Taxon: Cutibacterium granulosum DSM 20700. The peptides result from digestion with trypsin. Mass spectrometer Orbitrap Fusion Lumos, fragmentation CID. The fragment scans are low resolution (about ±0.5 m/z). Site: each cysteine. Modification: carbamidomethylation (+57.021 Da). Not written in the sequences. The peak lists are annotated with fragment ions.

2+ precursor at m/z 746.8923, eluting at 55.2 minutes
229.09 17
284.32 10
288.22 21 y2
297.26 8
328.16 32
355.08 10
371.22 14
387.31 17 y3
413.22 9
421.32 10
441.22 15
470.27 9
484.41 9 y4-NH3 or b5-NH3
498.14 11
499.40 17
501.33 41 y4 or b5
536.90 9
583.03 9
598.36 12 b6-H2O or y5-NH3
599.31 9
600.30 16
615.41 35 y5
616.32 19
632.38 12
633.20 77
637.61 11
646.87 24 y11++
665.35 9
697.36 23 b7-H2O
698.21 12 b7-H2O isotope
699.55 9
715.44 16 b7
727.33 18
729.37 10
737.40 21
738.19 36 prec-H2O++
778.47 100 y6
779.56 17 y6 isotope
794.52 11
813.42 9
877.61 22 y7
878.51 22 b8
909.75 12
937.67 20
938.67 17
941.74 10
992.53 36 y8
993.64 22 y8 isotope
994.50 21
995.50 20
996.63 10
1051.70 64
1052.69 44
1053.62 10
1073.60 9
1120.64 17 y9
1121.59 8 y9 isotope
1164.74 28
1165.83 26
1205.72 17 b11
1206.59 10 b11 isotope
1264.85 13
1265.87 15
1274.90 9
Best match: SLTAQDVYNNVIR (high)
Molecular formula: C64H105N19O22 | Error: +1.3 ppm | Explained intensity: 41% | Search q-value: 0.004 | Taxon: Cutibacterium granulosum | Specificity: one end was not made by the enzyme